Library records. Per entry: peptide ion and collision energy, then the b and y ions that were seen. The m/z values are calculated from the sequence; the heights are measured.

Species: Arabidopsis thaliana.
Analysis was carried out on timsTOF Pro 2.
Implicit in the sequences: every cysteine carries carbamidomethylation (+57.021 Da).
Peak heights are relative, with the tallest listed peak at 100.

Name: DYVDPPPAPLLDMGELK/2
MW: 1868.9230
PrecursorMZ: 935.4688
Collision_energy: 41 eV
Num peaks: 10
493.193 32 b4
590.246 91 b5
805.412 77 y7
855.388 78 b8
1015.549 100 y9
1086.586 11 y10
1183.639 60 y11
1280.692 99 y12
1377.745 67 y13
1492.772 60 y14

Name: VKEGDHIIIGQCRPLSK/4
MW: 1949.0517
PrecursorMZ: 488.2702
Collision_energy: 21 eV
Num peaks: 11
444.282 39 y4
529.262 65 b5
529.792 58 y9 2+
586.334 100 y10 2+
666.321 52 b6
760.413 4 y6
779.405 45 b7
888.472 23 y7
945.493 21 y8
1005.573 36 b9
1058.578 35 y9

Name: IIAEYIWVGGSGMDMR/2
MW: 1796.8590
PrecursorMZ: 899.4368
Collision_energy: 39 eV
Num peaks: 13
421.186 71 y3
427.255 43 b4
552.227 67 y4
590.318 56 b5
696.280 15 y6
703.403 17 b6
753.302 63 y7
810.323 100 y8
889.482 37 b7
909.392 53 y9
988.550 24 b8
1095.471 49 y10
1371.618 11 y12

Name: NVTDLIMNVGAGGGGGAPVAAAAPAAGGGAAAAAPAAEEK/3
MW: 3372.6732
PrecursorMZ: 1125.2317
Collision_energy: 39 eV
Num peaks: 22
543.277 32 b5
644.325 68 y6
656.361 77 b6
705.355 96 y17 2+
715.362 100 y7
776.392 74 y19 2+
786.399 54 y8
787.402 59 b7
857.436 59 y9
901.445 14 b8
999.511 45 y11
1000.513 15 b9
1038.029 89 y26 2+
1056.532 30 y12
1057.535 82 b10
1128.572 49 b11
1170.575 48 y14
1187.591 81 y31 2+
1242.615 54 b13
1409.702 56 y17
1480.739 35 y18
1551.776 28 y19

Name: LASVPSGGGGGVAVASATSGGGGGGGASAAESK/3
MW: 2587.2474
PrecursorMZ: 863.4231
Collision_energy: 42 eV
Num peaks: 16
234.145 24 y2
371.229 100 b4
434.225 42 y4
555.314 43 b6
592.294 58 y6
625.784 60 y16 2+
720.352 34 y8
777.374 52 y9
834.395 60 y10
948.438 32 y12
1005.460 22 y13
1010.527 96 b13
1062.481 44 y14
1109.520 69 y29 2+
1149.513 44 y15
1250.561 32 y16

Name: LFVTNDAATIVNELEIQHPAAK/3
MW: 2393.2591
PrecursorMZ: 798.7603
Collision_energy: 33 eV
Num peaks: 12
261.160 57 b2
360.228 85 b3
461.276 84 b4
575.319 85 b5
651.357 38 y6
761.383 45 b7
852.968 74 y16 2+
893.484 18 y8
967.503 83 y18 2+
1018.026 100 y19 2+
1046.552 63 b10
1067.561 88 y20 2+

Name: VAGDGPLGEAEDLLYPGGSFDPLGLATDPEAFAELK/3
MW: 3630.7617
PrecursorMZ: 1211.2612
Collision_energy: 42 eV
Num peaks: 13
460.277 38 y4
607.345 60 y5
652.840 100 y12 2+
786.419 69 y15 2+
904.477 38 y8
1019.504 50 y9
1066.531 82 y21 2+
1111.490 32 b12
1120.552 36 y10
1148.063 96 y22 2+
1191.589 57 y11
1337.658 56 b14
1500.722 5 b15

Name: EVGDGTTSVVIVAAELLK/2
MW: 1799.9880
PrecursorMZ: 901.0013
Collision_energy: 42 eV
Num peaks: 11
458.188 76 b5
559.236 67 b6
573.361 100 y5
644.398 67 y6
743.466 35 y7
856.550 73 y8
955.619 59 y9
1054.687 84 y10
1141.719 72 y11
1157.605 40 b12
1242.767 90 y12

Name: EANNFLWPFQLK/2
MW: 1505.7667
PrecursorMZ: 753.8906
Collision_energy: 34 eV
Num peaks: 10
201.087 65 b2
388.255 51 y3
535.324 64 y4
576.241 45 b5
632.377 100 y5
689.325 36 b6
818.456 69 y6
875.405 25 b7
931.540 68 y7
1078.608 49 y8